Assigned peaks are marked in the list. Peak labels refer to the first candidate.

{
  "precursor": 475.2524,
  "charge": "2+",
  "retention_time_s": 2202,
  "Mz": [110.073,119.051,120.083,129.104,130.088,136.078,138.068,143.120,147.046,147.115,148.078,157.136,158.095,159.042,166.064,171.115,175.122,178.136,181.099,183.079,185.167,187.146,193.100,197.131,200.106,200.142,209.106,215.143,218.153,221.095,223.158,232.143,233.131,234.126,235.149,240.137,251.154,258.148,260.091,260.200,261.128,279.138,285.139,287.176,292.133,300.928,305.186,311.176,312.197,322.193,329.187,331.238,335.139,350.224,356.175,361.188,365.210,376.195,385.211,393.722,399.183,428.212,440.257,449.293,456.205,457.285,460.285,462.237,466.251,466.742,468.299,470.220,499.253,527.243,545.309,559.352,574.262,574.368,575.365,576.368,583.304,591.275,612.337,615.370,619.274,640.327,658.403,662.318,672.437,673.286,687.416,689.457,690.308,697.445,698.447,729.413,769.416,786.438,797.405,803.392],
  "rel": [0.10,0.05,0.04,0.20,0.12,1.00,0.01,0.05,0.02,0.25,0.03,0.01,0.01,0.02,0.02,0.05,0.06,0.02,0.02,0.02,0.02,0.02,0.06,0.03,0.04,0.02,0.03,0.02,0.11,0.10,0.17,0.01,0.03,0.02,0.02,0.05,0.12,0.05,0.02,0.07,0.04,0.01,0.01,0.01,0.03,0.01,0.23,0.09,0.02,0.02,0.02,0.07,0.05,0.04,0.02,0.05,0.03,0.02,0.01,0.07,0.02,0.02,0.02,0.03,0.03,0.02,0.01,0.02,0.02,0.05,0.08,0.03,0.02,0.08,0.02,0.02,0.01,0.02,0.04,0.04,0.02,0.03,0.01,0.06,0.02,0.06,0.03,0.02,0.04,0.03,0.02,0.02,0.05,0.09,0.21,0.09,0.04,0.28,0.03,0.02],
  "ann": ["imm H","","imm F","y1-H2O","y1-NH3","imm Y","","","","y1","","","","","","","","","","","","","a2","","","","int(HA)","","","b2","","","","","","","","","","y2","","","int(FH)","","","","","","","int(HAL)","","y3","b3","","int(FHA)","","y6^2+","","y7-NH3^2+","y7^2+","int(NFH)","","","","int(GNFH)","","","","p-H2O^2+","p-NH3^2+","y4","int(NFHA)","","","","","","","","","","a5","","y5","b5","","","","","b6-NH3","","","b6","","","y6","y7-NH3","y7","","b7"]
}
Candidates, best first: {"YGNFHALK": "very high, 99%"}
Modified residues: none
Calculated mass: 948.4818 Da
Intensity explained: 54%
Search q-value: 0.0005
Observed mass: 948.490 Da
Peptide ends: one end was not made by the enzyme
Residues whose order the peaks leave open: none

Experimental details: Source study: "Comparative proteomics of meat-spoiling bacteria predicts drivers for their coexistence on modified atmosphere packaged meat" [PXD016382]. Experimental condition: material: bacterial cells; medium: meat simulation medium; time: exponential growth phase. Proteins were digested with trypsin. The peptide ions were fragmented by HCD; the mass spectrometer was Q Exactive HF-X.